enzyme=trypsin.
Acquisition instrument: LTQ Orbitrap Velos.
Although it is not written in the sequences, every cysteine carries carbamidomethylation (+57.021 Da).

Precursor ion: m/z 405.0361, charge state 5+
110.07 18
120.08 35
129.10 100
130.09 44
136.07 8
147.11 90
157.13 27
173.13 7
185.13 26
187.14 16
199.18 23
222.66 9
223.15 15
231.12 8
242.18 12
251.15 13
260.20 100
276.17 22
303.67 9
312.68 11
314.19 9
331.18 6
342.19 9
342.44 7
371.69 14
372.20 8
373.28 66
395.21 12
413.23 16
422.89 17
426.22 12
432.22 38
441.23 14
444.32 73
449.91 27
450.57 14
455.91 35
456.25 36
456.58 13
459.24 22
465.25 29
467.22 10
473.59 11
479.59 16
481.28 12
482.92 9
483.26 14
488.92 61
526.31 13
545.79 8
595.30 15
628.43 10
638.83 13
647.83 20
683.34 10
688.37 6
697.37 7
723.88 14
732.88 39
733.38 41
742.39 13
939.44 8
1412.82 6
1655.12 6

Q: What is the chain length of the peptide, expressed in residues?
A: Residues: 18.

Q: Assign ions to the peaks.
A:
y(1)+: 147.11
y(2)+: 260.20
y(3)+: 373.28
y(3)++: 187.14
y(4)+: 444.32
y(4)++: 222.66
y(6)+: 628.43
b(2)+: 276.17
b(3)+: 413.23
b(4)+: 526.31
b(5)++: 314.19
b(6)+: 742.39
b(6)++: 371.69
b(11)++: 647.83
b(11)+++: 432.22
b(12)++: 697.37
b(12)+++: 465.25
b(13)++: 732.88
b(13)+++: 488.92
y(1)-H2O+: 129.10
y(1)-NH3+: 130.09
y(2)-H2O+: 242.18
b(3)-H2O+: 395.21
b(11)-H2O++: 638.83
b(12)-H2O++: 688.37
b(13)-H2O++: 723.88
int. AL-CO: 157.13
int. AL: 185.13
int. HI-CO: 223.15
int. HI: 251.15
H immonium: 110.07
F immonium: 120.08
b(13)++ isotope: 733.38

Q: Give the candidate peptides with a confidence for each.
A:
* FKHITDGKEHTVALALLK, confident

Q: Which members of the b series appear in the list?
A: b2, b3, b4, b5, b6, b11, b12 and b13.

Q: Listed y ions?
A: y1, y2, y3, y4 and y6.

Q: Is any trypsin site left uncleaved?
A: Missed cleavage count: 2; located after K2 and K8.

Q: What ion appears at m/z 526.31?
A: Peak at m/z 526.31, assigned b(4)+: the first 4 residues (FKHI), charge 1+.